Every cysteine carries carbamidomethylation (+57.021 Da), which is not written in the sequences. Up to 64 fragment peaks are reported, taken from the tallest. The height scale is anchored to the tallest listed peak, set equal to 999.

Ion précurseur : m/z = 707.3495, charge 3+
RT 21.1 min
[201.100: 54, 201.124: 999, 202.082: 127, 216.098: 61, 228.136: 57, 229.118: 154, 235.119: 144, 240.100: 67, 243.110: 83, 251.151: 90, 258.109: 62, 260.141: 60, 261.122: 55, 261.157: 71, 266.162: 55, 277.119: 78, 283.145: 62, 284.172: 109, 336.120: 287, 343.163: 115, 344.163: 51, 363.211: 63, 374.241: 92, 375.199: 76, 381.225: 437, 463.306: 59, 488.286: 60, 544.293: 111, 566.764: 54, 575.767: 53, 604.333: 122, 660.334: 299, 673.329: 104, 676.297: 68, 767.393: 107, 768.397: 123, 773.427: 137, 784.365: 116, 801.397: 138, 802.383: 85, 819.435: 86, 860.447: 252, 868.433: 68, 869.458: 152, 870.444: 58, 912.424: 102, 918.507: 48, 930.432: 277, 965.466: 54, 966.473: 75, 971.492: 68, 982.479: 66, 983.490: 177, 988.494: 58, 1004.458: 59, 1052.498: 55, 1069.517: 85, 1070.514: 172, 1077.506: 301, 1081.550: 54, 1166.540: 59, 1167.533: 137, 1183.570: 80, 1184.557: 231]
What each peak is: 261.157 = y2 +NK; 375.199 = y3 +N; 488.286 = y4 +I; 660.334 = y6 +GD; 773.427 = y7 +L; 860.447 = y8 +S; 988.494 = y9 +Q; 260.141 = b2 +MK; 676.297 = b6; 1004.458 = b9 +LTN; 566.764 = b10++ +Q; 930.432 = b17++; 971.492 = y9-NH3
Leading candidate: MKEEGTLTNQQSLGDINNK
Posterior probability: 0.99
Mods: none | Formula: C86H146N26O34S | Mass error: +2.4 ppm | Explained intensity: 19% | Cleavages seen: 10 of 18 | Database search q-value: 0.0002 | Measured neutral mass: 2119.027 Da | Residues whose order the peaks leave open: M1-K2, E3-T6, L7-N9, G14-D15, N18-K19
Probably co-isolated: DINSNTYTENIK, 2+, precursor 706.34. Ions: 229.118 = b2; 343.163 = b3; 374.241 = y3; 604.333 = y5; 767.393 = y6; 982.479 = y8; 1069.517 = y9

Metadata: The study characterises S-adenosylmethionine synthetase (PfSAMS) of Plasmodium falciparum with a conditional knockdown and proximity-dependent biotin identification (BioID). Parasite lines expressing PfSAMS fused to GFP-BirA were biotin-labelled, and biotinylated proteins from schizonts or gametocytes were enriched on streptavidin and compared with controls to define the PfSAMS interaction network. Conditions of this sample: organism: Plasmodium falciparum; strain: NF54; extract: streptavidin pull-down of biotinylated proteins; method: nanoLC-MS/MS Orbitrap Exploris 480 DDA positive mode. The protease here was trypsin. Peptide fragmentation: HCD.